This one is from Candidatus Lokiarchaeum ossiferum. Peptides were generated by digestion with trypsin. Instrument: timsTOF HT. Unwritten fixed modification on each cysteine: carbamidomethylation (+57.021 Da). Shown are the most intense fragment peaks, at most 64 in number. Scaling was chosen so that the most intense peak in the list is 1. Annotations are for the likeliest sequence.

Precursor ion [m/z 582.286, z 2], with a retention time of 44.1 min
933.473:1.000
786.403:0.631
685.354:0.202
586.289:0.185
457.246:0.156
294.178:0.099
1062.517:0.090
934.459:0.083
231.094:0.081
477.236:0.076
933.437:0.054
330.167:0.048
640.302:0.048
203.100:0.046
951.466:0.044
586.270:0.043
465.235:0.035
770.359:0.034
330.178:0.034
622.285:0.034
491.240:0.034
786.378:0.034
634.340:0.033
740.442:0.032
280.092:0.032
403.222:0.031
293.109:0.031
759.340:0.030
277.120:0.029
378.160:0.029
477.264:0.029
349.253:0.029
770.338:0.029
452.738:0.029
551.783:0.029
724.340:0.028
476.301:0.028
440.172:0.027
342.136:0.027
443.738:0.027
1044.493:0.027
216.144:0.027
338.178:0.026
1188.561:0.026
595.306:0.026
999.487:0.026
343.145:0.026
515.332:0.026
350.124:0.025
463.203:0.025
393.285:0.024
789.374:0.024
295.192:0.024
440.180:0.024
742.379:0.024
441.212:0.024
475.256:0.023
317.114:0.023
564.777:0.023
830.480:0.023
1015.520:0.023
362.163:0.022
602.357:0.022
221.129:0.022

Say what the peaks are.
294.178: y2 | 457.246: y3 | 586.289: y4 | 685.354: y5 | 786.403: y6 | 933.473: y7 | 1062.517: y8 | 231.094: b2 | 378.160: b3 | 1044.493: y8-H2O | 203.100: a2 | 277.120: int. EF | 330.167: int. TVE | 440.180: int. EYF | 477.236: int. EFTV

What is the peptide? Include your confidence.
TEFTVEYFK, probability 99%

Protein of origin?
Glutamine synthetase (NEF87_001499, A0ABY6HRL2), residues 2 to 10.

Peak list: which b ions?
b2 and b3.